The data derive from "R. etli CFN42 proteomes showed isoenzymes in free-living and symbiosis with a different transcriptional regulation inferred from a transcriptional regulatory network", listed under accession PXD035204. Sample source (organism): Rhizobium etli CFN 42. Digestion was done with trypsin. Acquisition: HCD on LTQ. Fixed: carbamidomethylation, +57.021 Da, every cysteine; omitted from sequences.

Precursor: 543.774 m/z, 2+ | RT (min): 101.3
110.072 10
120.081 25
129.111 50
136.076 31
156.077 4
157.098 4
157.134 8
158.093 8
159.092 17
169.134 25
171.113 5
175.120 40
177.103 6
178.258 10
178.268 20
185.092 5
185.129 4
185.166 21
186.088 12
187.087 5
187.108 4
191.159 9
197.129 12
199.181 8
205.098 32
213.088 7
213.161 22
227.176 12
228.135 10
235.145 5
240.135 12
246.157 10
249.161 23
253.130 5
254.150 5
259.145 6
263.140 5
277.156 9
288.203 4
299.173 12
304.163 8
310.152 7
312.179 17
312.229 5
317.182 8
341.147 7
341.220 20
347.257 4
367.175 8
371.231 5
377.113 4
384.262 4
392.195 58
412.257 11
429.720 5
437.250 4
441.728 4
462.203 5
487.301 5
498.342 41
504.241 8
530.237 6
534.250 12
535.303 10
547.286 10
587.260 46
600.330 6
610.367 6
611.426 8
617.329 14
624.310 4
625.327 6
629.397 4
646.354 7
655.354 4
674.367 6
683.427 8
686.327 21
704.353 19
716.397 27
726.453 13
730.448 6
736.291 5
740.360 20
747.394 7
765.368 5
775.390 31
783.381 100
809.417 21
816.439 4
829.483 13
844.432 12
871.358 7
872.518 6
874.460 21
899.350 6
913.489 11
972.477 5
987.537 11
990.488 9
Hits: {"FGVPVGYGGPH": "high"}
Calculated monoisotopic mass: 1085.5294 Da; Backbone bonds with an ion: 9 of 10; Protein match: Glycine dehydrogenase (decarboxylating) (gcvP, Q2K813); Protein positions: 276-286; Protein's organism: Rhizobium etli; Cleavage: one end was not made by the enzyme; Order not shown by the fragments: F1-G2
Explained peaks: 156.08 is y1, 253.13 is y2, 310.15 is y3, 367.18 is y4, 530.24 is y5, 587.26 is y6, 686.33 is y7, 783.38 is y8, 392.20 is y8^2, 441.73 is y9^2, 205.10 is b2, 304.16 is b3, 187.09 is b2-18, 177.10 is a2, 254.15 is int GVP, 110.07 is Imm-H, 120.08 is Imm-F, 136.08 is Imm-Y